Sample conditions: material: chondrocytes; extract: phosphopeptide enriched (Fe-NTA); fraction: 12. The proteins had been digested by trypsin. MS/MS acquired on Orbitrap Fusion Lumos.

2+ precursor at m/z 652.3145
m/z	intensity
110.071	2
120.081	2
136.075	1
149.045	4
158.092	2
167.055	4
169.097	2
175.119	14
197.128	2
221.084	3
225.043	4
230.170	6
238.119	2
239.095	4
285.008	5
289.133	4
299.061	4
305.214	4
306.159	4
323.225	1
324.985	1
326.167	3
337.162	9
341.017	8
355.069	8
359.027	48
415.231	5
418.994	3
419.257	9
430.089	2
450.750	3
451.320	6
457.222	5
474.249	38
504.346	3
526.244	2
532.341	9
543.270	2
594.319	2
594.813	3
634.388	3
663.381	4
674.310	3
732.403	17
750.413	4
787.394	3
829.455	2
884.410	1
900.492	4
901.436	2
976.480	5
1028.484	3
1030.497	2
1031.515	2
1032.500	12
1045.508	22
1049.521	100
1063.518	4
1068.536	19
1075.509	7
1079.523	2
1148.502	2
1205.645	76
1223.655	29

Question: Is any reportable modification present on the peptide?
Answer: Modified: yes (a TMTpro tag on the N-terminus and phosphorylation on S4).

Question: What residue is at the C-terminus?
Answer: Arginine [R].

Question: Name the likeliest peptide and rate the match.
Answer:
1) (tmtpro)-NLMS(ph)PAMR (confidence 99%)

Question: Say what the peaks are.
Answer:
175.119,y1
306.159,y2
474.249,y4
419.257,b1
532.341,b2
663.381,b3
158.092,y1-NH3
289.133,y2-NH3
457.222,y4-NH3
543.270,y5-H3PO4
674.310,y6-H3PO4
787.394,y7-H3PO4
732.403,b4-H3PO4
829.455,b5-H3PO4
900.492,b6-H3PO4
504.346,a2
305.214,cleaved tag